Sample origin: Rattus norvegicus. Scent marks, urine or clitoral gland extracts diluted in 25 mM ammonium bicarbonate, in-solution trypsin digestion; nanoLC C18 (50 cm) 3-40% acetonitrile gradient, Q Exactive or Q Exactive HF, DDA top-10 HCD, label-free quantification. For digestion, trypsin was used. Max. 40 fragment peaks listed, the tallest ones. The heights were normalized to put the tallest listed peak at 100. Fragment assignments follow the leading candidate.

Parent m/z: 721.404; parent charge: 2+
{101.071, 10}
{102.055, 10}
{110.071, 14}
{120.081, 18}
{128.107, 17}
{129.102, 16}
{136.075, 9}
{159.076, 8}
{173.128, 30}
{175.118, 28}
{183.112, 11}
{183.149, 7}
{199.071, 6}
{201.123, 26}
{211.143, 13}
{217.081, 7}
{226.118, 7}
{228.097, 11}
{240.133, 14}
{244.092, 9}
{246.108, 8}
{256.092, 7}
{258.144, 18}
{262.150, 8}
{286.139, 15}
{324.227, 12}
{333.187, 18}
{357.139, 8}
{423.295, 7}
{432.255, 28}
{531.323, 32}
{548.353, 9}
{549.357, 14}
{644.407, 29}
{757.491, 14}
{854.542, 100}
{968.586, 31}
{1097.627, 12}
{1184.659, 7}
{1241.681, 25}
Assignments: 175.118 y1 +R, 262.150 y2 +S, 333.187 y3 +A, 432.255 y4 +V, 531.323 y5 +V, 644.407 y6 +L, 757.491 y7 +L, 854.542 y8 +P, 968.586 y9 +N, 1097.627 y10 +E, 1184.659 y11 +S, 1241.681 y12 +G, 201.123 b2 +VT, 258.144 b3 +G, 183.112 b2-H2O, 240.133 b3-H2O, 173.128 a2, 159.076 TG internal, 183.149 PL-CO internal, 199.071 SE-H2O internal, 211.143 PL internal, 217.081 SE internal, 228.097 TGS-H2O internal, 244.092 EN internal, 246.108 TGS internal, 324.227 PLL internal, 423.295 PLLV internal, 102.055 imm. E
Interpretation: VTGSENPLLVVASR
ID confidence: 99%
Modifications: none | Elemental formula: C62H108N18O21 | Monoisotopic mass: 1440.7936 Da | Cleavages seen: 12 of 13 | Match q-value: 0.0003 | Precursor neutral mass: 1440.793 Da